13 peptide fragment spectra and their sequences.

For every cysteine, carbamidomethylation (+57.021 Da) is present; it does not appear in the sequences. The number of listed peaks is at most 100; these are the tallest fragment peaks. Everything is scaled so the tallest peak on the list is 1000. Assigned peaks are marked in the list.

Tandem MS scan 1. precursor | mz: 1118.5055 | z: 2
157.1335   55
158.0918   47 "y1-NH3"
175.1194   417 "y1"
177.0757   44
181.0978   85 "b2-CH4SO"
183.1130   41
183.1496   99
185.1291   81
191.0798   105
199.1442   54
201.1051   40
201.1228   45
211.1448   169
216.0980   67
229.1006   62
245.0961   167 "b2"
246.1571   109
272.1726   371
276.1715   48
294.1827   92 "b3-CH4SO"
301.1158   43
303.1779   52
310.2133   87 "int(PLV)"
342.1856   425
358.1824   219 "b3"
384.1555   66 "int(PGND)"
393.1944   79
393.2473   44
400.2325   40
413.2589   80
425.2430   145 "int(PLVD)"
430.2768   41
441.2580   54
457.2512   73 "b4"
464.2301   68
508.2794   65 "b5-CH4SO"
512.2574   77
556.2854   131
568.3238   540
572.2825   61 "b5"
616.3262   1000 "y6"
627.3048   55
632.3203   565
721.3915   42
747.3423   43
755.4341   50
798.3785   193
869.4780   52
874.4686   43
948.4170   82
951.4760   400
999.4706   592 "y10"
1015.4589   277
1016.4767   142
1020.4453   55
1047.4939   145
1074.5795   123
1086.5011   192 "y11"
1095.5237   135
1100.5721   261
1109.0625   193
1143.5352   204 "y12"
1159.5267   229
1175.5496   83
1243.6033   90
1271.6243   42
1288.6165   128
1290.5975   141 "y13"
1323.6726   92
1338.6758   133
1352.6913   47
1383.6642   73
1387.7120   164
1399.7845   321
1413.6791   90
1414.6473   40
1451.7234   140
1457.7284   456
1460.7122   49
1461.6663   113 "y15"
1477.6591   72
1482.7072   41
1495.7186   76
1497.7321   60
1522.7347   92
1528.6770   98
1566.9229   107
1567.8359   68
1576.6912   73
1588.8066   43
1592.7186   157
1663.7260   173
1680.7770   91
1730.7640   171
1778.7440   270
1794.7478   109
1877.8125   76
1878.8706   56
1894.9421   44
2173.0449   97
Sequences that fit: {"M[Oxidation]PLVDSNGNFGSPGNDPAAAMR picked at isotope +2": "strong, 90%", "MPLVDSNGNFGSPGNDPAAAM[Oxidation]R picked at isotope +2": "very weak, 10%"}
Formula: C92H144N28O33S2
Intensity explained: 27%
From protein: DNA gyrase subunit A (gyrA2, A0ABY3Z2N0)
Measured neutral mass: 2234.996 Da (M+2 peak)
Order not fixed by the main ion series: M1-P2, S6-N7, G8-N9, P13-D16, P17-M21

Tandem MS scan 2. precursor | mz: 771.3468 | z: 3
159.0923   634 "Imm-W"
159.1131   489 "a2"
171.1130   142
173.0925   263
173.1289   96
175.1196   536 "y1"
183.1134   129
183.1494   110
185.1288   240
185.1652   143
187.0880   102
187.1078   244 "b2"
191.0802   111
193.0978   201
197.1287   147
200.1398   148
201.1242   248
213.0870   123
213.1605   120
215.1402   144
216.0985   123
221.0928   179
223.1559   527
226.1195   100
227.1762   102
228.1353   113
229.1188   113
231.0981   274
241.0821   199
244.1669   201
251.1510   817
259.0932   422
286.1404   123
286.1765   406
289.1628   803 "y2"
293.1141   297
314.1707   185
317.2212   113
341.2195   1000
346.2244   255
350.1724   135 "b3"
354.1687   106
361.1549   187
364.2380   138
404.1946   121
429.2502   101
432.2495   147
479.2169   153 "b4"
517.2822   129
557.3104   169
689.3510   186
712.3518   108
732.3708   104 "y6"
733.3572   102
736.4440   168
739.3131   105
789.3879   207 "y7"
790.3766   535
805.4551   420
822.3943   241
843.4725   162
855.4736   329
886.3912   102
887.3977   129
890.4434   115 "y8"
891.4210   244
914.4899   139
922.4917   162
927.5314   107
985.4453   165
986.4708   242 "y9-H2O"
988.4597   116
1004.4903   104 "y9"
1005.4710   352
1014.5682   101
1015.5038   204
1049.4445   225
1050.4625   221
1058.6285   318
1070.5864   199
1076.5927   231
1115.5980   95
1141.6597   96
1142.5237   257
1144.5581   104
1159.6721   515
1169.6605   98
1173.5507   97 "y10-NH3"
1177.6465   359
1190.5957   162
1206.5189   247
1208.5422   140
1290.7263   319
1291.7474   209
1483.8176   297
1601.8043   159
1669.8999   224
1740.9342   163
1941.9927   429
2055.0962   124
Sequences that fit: {"SVYEIDSEAGAWNTGSELNNR": "strong, 90%"}
Formula: C97H146N28O38
Intensity explained: 17%
From protein: Glutamine synthetase (glnA3, A0ABY3Z7X3)
Measured neutral mass: 2311.019 Da
Order not fixed by the main ion series: S1-V2, I5-W12, S16-N19

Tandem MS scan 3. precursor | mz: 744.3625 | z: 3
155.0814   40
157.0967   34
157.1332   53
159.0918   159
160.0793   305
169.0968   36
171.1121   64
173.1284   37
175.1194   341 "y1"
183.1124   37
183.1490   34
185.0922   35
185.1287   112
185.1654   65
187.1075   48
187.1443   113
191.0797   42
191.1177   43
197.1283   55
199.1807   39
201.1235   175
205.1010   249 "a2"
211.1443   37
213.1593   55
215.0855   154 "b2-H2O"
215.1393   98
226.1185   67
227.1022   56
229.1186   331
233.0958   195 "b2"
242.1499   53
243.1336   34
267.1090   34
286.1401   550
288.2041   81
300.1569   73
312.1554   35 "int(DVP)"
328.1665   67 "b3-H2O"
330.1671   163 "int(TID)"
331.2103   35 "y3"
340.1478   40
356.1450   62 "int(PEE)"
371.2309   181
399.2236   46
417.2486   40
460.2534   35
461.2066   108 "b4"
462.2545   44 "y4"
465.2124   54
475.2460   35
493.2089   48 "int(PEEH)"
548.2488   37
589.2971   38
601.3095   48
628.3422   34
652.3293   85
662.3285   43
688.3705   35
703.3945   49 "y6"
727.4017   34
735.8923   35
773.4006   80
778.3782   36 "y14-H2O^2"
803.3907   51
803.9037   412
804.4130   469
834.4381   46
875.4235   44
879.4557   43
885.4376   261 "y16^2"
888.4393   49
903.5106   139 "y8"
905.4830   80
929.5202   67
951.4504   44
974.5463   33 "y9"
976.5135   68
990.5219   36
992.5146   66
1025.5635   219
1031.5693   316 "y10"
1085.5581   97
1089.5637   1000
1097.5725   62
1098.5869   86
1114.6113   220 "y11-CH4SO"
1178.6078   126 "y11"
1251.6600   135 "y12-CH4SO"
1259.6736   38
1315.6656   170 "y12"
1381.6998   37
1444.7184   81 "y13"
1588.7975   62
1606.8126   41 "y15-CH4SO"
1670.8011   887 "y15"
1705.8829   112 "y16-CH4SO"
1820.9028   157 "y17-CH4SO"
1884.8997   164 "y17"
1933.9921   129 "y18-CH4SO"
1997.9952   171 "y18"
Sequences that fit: {"MTIDVPEEHM[Oxidation]GAVTQLMGVR picked at isotope +1": "very strong, 99%"}
Formula: C93H156N26O31S3
Intensity explained: 40%
From protein: Large ribosomal subunit assembly factor BipA (typA, A0ABY3Z130)
Measured neutral mass: 2230.066 Da (M+1 peak)
Order not fixed by the main ion series: M1-T2, P6-E7, V13-T14, Q15-L16, G18-V19

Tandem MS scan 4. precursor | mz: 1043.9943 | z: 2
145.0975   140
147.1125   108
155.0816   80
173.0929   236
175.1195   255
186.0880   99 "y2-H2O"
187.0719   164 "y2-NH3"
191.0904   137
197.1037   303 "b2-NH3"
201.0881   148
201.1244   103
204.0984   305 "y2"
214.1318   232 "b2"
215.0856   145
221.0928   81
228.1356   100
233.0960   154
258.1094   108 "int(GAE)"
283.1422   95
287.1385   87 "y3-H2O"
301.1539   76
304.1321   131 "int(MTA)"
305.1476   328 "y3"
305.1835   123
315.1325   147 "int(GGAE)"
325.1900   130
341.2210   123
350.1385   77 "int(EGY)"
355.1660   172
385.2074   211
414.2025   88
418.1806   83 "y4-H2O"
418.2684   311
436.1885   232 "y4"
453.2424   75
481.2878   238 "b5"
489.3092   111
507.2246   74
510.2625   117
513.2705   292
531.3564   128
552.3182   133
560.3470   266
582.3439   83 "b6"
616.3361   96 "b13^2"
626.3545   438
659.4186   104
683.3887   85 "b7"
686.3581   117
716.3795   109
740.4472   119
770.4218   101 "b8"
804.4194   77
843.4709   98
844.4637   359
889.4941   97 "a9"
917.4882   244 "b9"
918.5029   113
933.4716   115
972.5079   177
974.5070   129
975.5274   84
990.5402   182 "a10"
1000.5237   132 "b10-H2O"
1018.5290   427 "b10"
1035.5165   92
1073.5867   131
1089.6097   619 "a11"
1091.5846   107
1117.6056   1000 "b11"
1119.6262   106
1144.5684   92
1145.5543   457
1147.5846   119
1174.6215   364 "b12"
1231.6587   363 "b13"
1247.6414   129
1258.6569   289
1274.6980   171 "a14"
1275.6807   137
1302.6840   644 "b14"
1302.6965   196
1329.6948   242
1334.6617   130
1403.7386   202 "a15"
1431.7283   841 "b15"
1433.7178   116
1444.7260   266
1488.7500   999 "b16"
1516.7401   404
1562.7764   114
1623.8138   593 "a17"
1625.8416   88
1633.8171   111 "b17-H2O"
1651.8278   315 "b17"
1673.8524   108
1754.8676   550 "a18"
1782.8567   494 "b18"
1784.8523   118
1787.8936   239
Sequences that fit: {"GRPGITTSFTVGGAEGYMTAN": "very strong, 99%"}
Formula: C89H139N25O31S
Intensity explained: 53%
From protein: Vitamin B12-dependent ribonucleotide reductase (nrdJ, A0ABY3YX39)
Measured neutral mass: 2085.974 Da
Order not fixed by the main ion series: G1-R2, P3-I5, A20-N21

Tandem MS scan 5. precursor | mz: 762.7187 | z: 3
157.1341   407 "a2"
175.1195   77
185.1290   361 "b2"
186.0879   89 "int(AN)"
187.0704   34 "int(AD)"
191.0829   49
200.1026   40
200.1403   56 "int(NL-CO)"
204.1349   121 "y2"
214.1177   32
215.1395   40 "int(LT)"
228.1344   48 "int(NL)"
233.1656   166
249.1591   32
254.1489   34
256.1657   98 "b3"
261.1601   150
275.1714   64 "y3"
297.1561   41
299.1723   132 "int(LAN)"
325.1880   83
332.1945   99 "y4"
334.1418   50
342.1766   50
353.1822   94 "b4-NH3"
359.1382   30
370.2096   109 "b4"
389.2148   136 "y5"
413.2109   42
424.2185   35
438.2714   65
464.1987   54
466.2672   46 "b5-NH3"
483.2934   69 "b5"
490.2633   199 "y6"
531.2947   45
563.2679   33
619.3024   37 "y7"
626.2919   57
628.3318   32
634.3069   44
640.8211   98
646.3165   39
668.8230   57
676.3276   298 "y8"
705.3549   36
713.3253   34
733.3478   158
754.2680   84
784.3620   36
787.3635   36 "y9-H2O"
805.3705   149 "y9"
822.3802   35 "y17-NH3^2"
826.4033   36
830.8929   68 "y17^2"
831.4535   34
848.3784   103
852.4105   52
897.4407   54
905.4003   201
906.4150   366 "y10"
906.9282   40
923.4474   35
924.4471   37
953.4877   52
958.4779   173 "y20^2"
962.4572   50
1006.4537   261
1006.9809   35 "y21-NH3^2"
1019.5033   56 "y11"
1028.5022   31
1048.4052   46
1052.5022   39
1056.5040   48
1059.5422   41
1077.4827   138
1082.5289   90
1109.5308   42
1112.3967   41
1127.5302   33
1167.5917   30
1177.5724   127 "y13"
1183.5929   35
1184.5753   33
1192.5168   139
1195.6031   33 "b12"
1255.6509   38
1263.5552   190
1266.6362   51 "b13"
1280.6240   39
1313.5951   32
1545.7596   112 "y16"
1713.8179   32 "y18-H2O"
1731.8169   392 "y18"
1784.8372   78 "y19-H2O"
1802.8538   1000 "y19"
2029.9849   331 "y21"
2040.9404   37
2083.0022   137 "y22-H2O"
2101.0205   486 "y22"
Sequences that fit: {"ALANLAADRPDSALTEGETGGAGK picked at isotope +1": "very strong, 99%"}
Formula: C94H157N29O37
Intensity explained: 62%
From protein: Erythronolide synthase, modules 1 and 2 (eryA4, A0ABY3YT70)
Measured neutral mass: 2285.134 Da (M+1 peak)
Order not fixed by the main ion series: A1-L2, R9-D11, G23-K24

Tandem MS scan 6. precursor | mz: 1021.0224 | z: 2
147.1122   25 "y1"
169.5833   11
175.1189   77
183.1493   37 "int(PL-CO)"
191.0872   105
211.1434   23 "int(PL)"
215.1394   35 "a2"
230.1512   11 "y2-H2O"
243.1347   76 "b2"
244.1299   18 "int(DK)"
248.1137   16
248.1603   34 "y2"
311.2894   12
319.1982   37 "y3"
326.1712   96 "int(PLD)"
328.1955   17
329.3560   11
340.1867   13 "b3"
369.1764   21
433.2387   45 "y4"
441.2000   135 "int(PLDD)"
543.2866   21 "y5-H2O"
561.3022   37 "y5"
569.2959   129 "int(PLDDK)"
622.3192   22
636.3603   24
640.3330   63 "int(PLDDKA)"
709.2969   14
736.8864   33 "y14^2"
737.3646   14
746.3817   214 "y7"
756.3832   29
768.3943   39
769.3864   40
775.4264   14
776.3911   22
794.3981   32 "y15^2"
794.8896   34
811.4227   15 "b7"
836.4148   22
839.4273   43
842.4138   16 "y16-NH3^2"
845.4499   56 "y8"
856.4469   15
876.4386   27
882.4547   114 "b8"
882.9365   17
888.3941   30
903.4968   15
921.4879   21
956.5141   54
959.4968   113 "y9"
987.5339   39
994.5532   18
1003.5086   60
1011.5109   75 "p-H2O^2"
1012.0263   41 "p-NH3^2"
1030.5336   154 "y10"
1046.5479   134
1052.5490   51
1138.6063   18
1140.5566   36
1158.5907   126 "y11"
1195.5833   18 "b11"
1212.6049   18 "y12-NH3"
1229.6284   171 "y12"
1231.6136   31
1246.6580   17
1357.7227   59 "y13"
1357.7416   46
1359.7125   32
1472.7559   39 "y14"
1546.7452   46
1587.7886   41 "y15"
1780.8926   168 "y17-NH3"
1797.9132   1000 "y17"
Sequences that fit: {"LEPLDDKAQANVGQQNATK picked at isotope +1": "very strong, 99%"}
Formula: C85H142N26O32
Intensity explained: 72%
From protein: Leucine-binding protein domain-containing protein (SRIMR7_31145, A0ABY3Z8K0)
Measured neutral mass: 2040.030 Da (M+1 peak)
Order not fixed by the main ion series: L1-E2, G13-Q14

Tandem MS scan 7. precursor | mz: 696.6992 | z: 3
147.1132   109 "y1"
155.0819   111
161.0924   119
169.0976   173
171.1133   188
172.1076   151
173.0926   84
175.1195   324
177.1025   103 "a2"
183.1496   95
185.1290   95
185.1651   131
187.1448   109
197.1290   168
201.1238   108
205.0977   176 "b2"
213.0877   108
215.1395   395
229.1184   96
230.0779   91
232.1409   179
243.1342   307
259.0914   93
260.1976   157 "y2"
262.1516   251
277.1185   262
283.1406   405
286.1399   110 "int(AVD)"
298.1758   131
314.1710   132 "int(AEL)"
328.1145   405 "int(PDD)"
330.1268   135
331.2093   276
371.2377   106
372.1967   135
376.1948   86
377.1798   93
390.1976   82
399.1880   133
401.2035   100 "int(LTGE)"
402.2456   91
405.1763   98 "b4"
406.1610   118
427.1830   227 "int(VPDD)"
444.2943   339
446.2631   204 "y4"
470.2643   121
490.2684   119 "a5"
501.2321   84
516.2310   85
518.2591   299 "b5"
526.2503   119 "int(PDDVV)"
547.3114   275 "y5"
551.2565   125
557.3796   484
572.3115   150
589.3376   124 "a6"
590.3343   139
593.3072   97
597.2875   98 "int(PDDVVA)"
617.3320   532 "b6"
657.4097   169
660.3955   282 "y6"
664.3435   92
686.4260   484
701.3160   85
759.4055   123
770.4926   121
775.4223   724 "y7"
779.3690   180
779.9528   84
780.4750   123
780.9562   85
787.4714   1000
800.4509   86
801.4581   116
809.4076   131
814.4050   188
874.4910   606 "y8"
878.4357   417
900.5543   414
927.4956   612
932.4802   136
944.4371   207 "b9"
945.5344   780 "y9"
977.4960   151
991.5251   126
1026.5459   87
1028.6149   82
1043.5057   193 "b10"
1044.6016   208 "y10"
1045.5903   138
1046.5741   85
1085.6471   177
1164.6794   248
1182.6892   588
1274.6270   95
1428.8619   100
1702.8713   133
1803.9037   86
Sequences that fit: {"FGAELVPDDVVAVDLTGEIK picked at isotope +1": "strong, 90%"}
Formula: C94H151N21O32
Intensity explained: 32%
From protein: Thioredoxin reductase (trxB1, A0ABY3Z495)
Measured neutral mass: 2087.076 Da (M+1 peak)
Order not fixed by the main ion series: F1-G2, A3-E4, P7-D9, G17-E18

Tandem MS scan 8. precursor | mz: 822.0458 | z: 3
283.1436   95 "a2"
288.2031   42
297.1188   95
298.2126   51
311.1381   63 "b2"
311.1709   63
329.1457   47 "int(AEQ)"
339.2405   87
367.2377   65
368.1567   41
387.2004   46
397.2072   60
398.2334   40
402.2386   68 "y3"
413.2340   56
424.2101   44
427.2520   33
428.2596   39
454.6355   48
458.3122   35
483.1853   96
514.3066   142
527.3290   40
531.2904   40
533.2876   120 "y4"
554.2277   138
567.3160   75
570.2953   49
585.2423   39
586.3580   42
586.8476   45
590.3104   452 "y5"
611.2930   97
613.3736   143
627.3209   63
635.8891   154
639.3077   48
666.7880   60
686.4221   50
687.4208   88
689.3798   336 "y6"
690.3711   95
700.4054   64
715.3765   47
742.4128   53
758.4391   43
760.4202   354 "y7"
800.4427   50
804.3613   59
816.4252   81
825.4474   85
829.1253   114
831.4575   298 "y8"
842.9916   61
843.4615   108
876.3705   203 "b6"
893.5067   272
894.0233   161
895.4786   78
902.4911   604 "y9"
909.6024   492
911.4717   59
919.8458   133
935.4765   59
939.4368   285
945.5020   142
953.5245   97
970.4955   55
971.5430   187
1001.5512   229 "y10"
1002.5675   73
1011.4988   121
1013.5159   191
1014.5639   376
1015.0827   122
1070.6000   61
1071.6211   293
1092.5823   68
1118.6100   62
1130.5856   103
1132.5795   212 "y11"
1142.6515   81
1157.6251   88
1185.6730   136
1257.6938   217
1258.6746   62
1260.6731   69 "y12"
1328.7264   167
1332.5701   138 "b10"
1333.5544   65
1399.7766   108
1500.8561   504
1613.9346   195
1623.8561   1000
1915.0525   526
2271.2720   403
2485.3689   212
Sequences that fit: {"YFECYIAEQQMVAAAVGMQVR": "strong, 90%"}
Formula: C108H166N28O32S3
Intensity explained: 24%
From protein: Transketolase 2 (tktB, A0ABY3YVY9)
Measured neutral mass: 2463.116 Da
Order not fixed by the main ion series: Y1-F2, E3-I6, A7-Q9, Q19-R21

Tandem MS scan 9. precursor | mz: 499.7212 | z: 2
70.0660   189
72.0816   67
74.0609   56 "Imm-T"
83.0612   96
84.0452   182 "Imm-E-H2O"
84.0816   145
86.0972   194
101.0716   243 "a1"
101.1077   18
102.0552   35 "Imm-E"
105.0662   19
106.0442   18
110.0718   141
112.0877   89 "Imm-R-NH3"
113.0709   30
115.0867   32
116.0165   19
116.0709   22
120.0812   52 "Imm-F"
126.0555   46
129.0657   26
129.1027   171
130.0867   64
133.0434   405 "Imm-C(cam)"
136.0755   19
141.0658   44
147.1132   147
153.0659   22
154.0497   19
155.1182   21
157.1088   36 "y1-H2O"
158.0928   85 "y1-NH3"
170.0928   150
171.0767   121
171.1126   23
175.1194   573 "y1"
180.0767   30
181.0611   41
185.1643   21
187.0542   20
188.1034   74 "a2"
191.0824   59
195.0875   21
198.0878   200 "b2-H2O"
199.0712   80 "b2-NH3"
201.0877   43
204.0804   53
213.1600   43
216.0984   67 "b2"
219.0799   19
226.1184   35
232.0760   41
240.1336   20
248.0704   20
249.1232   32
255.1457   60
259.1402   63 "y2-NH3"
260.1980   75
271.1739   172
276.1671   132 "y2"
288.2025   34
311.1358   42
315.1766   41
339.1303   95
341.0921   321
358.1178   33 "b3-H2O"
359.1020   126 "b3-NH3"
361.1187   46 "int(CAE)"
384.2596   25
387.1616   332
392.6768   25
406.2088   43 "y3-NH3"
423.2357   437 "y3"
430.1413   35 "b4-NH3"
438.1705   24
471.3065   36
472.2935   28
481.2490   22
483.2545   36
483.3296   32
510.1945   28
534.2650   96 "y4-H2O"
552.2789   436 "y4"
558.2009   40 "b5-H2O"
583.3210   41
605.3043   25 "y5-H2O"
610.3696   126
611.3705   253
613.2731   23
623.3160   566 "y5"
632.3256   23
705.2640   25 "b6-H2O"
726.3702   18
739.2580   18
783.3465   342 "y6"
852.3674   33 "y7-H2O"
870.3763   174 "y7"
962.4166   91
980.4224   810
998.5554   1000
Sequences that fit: {"QSCAEFTR": "very strong, 99%"}
Formula: C40H63N13O15S
Intensity explained: 44%
From protein: Catalase (katE, A0ABY3ZCM1)
Measured neutral mass: 997.428 Da
Order not fixed by the main ion series: none

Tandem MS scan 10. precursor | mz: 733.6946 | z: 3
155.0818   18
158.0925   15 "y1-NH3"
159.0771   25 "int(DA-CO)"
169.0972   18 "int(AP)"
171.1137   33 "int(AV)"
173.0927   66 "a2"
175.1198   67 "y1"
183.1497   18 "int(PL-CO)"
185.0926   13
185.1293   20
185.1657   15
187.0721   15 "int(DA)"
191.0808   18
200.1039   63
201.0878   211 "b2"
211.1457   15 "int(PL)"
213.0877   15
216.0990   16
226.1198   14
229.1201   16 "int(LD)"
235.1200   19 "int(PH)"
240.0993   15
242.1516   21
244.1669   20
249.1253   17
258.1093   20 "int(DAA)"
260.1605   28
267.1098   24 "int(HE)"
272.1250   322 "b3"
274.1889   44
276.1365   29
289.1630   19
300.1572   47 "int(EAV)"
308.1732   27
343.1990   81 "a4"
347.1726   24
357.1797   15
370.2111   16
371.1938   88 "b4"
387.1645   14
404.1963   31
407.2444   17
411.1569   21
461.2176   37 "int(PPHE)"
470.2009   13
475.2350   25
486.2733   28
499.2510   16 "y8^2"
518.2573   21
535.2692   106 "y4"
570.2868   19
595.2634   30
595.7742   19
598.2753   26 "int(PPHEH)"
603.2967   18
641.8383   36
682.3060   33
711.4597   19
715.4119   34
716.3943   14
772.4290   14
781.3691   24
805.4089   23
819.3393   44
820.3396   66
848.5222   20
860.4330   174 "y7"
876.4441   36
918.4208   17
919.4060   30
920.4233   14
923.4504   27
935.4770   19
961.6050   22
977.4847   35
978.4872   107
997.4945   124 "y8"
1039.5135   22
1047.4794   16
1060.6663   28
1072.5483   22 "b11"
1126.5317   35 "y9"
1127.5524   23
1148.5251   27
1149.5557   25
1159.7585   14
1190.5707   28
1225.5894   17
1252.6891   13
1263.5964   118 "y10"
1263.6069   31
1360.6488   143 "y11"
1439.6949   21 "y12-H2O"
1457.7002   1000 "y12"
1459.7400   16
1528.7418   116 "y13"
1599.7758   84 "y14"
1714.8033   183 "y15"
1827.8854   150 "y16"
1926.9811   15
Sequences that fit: {"AEAVLDAAPPHEHPLDTVCR picked at isotope +1": "very strong, 99%"}
Formula: C94H148N28O31S
Intensity explained: 68%
From protein: HTH-type transcriptional repressor KstR2 (kstR4, A0ABY3YV81)
Measured neutral mass: 2198.062 Da (M+1 peak)
Order not fixed by the main ion series: A1-E2, P14-D16, T17-C19

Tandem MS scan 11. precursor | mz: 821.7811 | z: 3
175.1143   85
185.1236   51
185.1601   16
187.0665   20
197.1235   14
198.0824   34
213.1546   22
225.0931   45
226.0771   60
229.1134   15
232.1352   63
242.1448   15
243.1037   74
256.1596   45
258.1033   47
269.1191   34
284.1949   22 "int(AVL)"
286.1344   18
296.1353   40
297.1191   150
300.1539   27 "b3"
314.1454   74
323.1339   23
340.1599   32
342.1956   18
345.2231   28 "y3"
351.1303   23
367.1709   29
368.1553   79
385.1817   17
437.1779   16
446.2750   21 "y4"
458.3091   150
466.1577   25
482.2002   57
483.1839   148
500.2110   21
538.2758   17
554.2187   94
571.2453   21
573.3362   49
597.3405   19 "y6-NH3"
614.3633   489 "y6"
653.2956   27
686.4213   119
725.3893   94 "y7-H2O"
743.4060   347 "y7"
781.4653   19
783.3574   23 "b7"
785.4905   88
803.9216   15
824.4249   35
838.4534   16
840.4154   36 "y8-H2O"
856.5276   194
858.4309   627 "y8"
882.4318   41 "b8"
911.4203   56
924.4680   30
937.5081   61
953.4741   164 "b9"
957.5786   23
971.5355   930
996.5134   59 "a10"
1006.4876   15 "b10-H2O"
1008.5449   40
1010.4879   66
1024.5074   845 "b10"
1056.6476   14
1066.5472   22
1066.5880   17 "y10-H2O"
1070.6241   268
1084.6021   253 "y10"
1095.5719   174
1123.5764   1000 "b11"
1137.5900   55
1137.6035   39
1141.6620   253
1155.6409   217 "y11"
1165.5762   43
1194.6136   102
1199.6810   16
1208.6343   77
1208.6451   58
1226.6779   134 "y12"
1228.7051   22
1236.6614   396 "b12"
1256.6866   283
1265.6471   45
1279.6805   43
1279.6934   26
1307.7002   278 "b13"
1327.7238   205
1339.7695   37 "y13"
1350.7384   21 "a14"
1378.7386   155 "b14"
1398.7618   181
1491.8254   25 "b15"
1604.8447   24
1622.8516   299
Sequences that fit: {"GEIPRDDVAAVLAALLDEPATIGR picked at isotope +1": "very strong, 99%"}
Formula: C107H180N30O36
Intensity explained: 49%
From protein: Sugar epimerase YhfK (yhfK, A0ABY3Z3Z5)
Measured neutral mass: 2462.321 Da (M+1 peak)
Order not fixed by the main ion series: G1-I3, P4-D7, P19-A20, I22-R24

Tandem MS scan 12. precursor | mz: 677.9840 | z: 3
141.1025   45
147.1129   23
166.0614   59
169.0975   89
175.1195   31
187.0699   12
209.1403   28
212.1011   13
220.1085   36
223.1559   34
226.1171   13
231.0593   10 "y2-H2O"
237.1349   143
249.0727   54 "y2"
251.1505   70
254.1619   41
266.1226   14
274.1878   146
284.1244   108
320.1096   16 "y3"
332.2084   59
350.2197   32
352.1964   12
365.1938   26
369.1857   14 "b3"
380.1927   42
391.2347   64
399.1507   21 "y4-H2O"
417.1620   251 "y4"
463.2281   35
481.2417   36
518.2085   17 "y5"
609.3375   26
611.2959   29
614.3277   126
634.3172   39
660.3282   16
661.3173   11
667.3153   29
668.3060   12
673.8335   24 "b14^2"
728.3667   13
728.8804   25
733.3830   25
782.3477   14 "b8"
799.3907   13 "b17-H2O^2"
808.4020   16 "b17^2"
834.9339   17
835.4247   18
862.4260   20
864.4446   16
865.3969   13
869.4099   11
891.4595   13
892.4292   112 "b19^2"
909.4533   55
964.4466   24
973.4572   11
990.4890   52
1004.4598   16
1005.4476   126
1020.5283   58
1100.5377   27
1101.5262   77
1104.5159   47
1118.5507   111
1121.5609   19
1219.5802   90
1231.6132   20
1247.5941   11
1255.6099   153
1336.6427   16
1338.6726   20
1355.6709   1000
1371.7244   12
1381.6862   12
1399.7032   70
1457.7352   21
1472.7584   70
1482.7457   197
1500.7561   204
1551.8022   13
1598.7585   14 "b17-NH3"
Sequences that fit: {"DPRPSGDGPQKPGGPATPADD": "strong, 90%"}
Formula: C84H130N26O33
Intensity explained: 12%
From protein: Chaplin domain-containing protein (SRIMR7_33170, A0ABY3Z9N9)
Measured neutral mass: 2030.930 Da
Order not fixed by the main ion series: D1-R3, P4-G8, P9-G14, P15-A16

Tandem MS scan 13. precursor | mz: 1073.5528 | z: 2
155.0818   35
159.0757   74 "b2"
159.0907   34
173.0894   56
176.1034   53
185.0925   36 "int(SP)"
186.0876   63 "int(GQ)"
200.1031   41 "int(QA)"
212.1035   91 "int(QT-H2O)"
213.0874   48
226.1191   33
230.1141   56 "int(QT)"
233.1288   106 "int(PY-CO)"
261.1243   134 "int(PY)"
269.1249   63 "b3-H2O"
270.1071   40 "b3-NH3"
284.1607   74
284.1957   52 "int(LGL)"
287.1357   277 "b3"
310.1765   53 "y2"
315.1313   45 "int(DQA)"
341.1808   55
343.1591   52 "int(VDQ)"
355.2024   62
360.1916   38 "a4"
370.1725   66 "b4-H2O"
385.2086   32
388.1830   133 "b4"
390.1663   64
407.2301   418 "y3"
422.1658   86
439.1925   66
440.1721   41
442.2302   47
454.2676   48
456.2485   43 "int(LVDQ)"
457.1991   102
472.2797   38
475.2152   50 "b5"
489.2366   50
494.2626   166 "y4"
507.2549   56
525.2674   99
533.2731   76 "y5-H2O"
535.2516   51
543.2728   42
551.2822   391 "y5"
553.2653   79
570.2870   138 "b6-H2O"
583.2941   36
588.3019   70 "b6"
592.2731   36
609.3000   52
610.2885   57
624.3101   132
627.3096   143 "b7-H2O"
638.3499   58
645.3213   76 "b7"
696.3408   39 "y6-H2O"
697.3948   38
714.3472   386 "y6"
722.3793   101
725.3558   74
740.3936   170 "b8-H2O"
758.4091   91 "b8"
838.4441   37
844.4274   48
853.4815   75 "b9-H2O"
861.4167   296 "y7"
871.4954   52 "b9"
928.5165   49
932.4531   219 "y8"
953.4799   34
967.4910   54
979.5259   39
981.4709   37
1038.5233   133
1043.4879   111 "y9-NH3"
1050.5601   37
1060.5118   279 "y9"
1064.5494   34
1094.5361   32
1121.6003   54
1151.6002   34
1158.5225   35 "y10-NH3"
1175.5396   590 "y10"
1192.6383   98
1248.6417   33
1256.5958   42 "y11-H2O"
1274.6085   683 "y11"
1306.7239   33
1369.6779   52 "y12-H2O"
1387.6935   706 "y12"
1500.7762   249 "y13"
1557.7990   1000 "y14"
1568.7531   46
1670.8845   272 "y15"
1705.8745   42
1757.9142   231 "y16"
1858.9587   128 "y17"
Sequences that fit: {"TGQTSLGLLVDQAFYGSPYK picked at isotope +1": "very strong, 99%"}
Formula: C98H149N23O31
Intensity explained: 76%
From protein: Fructoselysine 3-epimerase (SRIMR7_12750, A0ABY3YZJ2)
Measured neutral mass: 2145.091 Da (M+1 peak)
Order not fixed by the main ion series: T1-G2, Y19-K20

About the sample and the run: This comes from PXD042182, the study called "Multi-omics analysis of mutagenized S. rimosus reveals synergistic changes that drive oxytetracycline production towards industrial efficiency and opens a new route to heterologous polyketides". The biological source of the sample is Streptomyces rimosus subsp. rimosus. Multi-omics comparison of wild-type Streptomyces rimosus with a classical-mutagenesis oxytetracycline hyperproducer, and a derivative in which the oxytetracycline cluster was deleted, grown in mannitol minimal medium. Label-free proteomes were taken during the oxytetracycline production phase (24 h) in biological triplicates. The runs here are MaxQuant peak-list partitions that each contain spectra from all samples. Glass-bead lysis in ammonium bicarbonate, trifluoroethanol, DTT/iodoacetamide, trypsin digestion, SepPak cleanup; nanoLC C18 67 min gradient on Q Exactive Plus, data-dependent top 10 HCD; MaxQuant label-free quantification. The digest was prepared with trypsin. Where isotope peaks gave a fragment's charge, it was converted to its singly charged m/z.